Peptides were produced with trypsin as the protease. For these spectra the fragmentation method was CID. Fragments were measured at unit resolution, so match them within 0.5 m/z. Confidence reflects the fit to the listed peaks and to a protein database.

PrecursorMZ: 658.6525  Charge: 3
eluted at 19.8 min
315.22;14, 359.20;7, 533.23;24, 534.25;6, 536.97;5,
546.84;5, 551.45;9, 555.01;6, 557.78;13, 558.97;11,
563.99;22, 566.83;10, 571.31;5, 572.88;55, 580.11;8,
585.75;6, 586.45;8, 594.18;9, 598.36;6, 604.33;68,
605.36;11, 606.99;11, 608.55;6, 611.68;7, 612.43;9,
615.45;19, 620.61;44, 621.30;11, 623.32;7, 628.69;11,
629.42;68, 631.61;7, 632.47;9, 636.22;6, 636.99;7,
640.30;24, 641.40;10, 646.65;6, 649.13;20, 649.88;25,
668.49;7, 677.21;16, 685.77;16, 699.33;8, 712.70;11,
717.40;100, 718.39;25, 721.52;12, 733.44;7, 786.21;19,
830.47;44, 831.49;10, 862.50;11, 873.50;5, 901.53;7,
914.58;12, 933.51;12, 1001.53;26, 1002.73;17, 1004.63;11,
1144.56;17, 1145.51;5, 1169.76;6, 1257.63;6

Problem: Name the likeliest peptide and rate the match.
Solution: VTRDNAEDNEIIAEQEK
Confidence: secure
Next best: none in contention

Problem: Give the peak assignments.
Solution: 359.20 = y6^2, 533.23 = y4, 534.25 = y4+i, 563.99 = b10-H2O^2, 572.88 = b10^2, 585.75 = y10-H2O^2, 604.33 = y5, 605.36 = y5+i, 629.42 = b11^2, 640.30 = b6-NH3, 641.40 = b6-NH3+i, 685.77 = b12^2 or y12-H2O^2, 699.33 = y6-H2O, 717.40 = y6, 718.39 = y6+i, 721.52 = b13^2, 830.47 = y7, 831.49 = y7+i, 901.53 = b8, 914.58 = b16^2, 1144.56 = b10, 1145.51 = b10+i, 1257.63 = b11

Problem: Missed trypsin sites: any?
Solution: Missed cleavage count: 1; located after R3.